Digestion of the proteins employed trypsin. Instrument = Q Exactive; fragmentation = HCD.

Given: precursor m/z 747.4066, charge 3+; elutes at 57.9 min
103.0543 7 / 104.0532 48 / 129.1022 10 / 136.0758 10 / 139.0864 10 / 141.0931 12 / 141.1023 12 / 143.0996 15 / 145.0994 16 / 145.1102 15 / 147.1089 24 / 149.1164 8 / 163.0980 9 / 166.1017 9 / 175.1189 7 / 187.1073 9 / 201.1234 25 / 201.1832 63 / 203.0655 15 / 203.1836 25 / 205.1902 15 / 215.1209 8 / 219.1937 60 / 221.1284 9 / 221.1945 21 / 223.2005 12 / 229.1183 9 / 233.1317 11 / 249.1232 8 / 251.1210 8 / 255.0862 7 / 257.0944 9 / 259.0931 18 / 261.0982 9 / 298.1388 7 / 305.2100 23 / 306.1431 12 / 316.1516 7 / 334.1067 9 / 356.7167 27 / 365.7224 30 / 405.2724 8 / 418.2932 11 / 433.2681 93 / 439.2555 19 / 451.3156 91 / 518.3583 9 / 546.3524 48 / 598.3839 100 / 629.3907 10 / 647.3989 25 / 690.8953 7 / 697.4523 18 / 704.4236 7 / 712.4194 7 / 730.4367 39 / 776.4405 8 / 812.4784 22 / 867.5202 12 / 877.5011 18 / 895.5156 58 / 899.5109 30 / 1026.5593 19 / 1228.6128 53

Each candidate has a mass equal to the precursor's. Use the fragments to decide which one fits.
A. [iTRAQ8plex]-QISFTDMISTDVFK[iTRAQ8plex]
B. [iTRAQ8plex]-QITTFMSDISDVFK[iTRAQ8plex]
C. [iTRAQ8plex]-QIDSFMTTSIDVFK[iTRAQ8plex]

B, peptide [iTRAQ8plex]-QITTFMSDISDVFK[iTRAQ8plex].

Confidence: very strong, 99%
Fragment assignments: 451.3156 = y1, 598.3839 = y2, 697.4523 = y3, 812.4784 = y4, 899.5109 = y5, 433.2681 = b1, 546.3524 = b2, 647.3989 = b3, 895.5156 = b5, 1026.5593 = b6, 1228.6128 = b8, 629.3907 = b3-H2O, 730.4367 = b4-H2O, 877.5011 = b5-H2O, 405.2724 = a1, 518.3583 = a2, 867.5202 = a5, 201.1234 = internal IS, 203.0655 = internal SD, 221.1284 = internal TF-CO, 229.1183 = internal DI, 249.1232 = internal TF, 298.1388 = internal SDI-H2O, 316.1516 = internal SDI, 334.1067 = internal MSD, 104.0532 = Imm-M, 305.2100 = tag ion